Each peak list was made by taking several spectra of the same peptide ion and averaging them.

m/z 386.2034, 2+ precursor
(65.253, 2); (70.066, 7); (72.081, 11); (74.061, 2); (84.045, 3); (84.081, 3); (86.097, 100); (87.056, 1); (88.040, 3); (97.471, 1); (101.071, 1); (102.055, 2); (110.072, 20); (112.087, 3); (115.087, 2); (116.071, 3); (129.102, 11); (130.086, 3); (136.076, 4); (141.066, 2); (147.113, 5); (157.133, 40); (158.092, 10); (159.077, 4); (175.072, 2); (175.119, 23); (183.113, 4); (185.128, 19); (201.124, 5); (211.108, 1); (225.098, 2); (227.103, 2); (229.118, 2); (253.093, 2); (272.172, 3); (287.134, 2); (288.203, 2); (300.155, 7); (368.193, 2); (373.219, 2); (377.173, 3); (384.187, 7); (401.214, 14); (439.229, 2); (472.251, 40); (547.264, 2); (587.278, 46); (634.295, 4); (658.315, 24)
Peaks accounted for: y1 (175.12), y3 (401.21), y4 (472.25), y5 (587.28), y6 (658.32), b2 (185.13), b3 (300.16), y1-NH3 (158.09), y2-NH3 (287.13), y3-NH3 (384.19), a2 (157.13), int. PE (227.10), imm. P (70.07), imm. E-H2O (84.05), imm. L/I (86.10), imm. D (88.04), imm. E (102.06), imm. R-NH3 (112.09)
Ranking:
#1 LADAPER - 99%
PTMs: none
Monoisotopic mass: 770.3923 Da
Bonds covered: 5 of 6
From protein: 3',5'-cyclic adenosine monophosphate phosphodiesterase CpdA (cpdA, P0AEW4)
Position in protein: 151-157

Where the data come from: Sampled organism(s): Escherichia coli. Acquired with HCD fragmentation.